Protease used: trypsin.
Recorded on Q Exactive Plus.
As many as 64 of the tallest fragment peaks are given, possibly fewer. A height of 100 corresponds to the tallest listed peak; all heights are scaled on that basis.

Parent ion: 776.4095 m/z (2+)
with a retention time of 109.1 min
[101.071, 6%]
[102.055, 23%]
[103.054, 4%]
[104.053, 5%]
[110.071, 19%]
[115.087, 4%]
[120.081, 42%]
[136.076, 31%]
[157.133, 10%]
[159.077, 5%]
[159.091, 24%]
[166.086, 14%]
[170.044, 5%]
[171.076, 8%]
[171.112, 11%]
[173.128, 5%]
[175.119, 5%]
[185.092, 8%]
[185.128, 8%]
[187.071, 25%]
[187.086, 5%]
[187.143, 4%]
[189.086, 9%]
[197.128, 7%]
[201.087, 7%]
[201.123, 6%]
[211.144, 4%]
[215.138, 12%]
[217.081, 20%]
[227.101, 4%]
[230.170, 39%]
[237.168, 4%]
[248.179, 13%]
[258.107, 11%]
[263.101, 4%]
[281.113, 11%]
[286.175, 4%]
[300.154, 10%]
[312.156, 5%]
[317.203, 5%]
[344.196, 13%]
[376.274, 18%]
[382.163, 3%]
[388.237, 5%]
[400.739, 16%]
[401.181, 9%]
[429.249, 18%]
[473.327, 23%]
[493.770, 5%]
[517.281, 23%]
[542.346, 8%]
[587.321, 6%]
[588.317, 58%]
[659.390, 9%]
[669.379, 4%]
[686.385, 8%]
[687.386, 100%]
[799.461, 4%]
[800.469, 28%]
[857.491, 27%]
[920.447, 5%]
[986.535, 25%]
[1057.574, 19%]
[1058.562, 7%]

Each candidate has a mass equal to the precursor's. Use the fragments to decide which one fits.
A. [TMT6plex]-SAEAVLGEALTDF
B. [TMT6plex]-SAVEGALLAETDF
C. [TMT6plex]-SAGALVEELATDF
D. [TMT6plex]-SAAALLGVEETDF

A; [TMT6plex]-SAEAVLGEALTDF.

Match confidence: 99%
Explained peaks: 102.055 immonium E, 120.081 immonium F, 157.133 int(AL-28), 159.077 int(GE-28), 166.086 y1, 171.112 int(AV), 185.128 int(AL), 187.071 int(GE), 187.143 int(LT-28), 189.086 int(TD-28), 197.128 int(LT-18), 201.087 int(AE), 215.138 int(LT), 217.081 int(TD), 230.170 tag ion, 258.107 int(GEA), 263.101 y2-18, 281.113 y2, 286.175 int(ALT), 300.154 int(EAV), 317.203 b1, 382.163 y3, 388.237 b2, 517.281 b3, 588.317 b4, 659.390 a5, 669.379 b5-18, 687.386 b5, 800.469 b6, 857.491 b7, 986.535 b8, 1057.574 b9